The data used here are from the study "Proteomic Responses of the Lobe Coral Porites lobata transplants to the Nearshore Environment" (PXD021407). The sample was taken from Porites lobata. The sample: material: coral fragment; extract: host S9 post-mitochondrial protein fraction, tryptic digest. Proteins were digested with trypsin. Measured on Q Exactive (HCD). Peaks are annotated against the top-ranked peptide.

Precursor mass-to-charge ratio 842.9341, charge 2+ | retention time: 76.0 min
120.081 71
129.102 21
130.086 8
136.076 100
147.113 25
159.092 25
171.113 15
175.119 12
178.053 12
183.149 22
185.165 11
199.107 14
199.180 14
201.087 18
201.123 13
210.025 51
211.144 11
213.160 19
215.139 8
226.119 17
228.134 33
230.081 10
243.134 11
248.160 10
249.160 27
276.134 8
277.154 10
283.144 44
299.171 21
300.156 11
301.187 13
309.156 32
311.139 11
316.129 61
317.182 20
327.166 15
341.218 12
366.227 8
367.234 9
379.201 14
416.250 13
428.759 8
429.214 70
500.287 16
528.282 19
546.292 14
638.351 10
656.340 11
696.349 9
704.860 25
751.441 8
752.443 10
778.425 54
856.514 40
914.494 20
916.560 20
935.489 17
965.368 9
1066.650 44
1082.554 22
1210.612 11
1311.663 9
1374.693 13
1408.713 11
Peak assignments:
m/z 136.076: immonium Y
m/z 120.081: immonium F
m/z 309.156: internal-PTQ-H2O
m/z 249.160: a2
m/z 704.860: y12++
m/z 147.113: y1
m/z 1082.554: y9
m/z 129.102: y1-H2O
m/z 935.489: y8
m/z 327.166: internal-PTQ
m/z 379.201: y3
m/z 656.340: y11++
m/z 1210.612: y10
m/z 1408.713: y12
m/z 277.154: b2
m/z 248.160: y2
m/z 696.349: y12-NH3++
m/z 1311.663: y11
m/z 130.086: y1-NH3
Ranking:
- YLPTQFSLNEIMTK [0.99]
Elemental formula: C77H121N17O23S
Calculated monoisotopic mass: 1683.8542 Da
Protein's organism: Porites lobata
Residues whose order the peaks leave open: Y1-L2, S7-I11